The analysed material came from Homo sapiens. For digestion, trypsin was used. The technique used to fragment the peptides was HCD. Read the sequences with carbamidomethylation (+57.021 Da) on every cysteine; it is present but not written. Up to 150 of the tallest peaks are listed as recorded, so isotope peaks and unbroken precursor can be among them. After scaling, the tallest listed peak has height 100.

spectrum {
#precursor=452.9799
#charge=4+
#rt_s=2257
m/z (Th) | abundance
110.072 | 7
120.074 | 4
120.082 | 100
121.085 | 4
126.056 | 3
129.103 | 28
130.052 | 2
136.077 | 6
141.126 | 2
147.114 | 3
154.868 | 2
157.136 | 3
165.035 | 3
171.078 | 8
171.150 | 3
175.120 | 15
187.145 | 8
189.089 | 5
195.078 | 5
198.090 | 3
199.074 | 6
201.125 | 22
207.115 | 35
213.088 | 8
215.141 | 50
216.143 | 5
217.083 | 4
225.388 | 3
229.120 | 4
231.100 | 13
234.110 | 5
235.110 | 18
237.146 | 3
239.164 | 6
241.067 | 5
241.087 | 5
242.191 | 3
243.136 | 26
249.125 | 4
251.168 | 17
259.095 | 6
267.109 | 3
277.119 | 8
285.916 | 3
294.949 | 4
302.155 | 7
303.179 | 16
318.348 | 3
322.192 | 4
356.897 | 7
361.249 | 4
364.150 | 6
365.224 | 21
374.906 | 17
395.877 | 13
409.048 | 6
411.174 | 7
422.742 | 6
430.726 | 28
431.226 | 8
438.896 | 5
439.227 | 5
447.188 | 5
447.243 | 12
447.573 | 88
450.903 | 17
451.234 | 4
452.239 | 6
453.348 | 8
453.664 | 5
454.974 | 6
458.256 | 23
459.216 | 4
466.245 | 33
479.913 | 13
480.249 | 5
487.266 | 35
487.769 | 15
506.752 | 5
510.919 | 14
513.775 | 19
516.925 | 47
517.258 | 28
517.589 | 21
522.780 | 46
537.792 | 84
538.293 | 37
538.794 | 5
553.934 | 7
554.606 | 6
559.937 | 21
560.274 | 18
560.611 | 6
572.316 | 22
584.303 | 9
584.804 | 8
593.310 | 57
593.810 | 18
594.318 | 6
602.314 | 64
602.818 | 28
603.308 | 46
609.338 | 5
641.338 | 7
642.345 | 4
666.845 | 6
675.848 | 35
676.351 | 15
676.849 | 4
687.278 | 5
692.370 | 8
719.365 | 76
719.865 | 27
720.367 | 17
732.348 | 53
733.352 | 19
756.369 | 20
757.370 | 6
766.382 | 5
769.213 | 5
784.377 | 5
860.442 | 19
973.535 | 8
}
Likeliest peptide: LEESFETLKEHYQR
Probability correct: 0.99
Molecular formula: C80H121N21O27; Intensity explained: 60%; Backbone bonds with an ion: 12 of 13
Peak assignments: 175.120: y1, 303.179: y2, 466.245: y3, 603.308: y4, 302.155: y4++, 732.348: y5, 860.442: y6, 430.726: y6++, 973.535: y7, 487.266: y7++, 537.792: y8++, 602.314: y9++, 675.848: y10++, 450.903: y10+++, 719.365: y11++, 479.913: y11+++, 243.136: b2, 459.216: b4, 593.310: y9-H2O++, 666.845: y10-H2O++, 215.141: a2, 189.089: int ES-CO, 199.074: int ES-H2O, 207.115: int SF-CO, 213.088: int ET-H2O, 217.083: int ES, 231.100: int ET, 235.110: int SF, 242.191: int LK, 249.125: int FE-CO, 259.095: int EE, 267.109: int EH, 277.119: int FE, 364.150: int ESF, 110.072: immonium H, 120.082: immonium F, 136.077: immonium Y, 121.085: immonium F iso1, 216.143: a2 iso1, 431.226: y6++ iso1, 451.234: y10+++ iso1, 480.249: y11+++ iso1, 487.769: y7++ iso1, 538.293: y8++ iso1, 538.794: y8++ iso2, 593.810: y9-H2O++ iso1, 602.818: y9++ iso1, 676.351: y10++ iso1, 676.849: y10++ iso2, 719.865: y11++ iso1, 720.367: y11++ iso2, 733.352: y5 iso1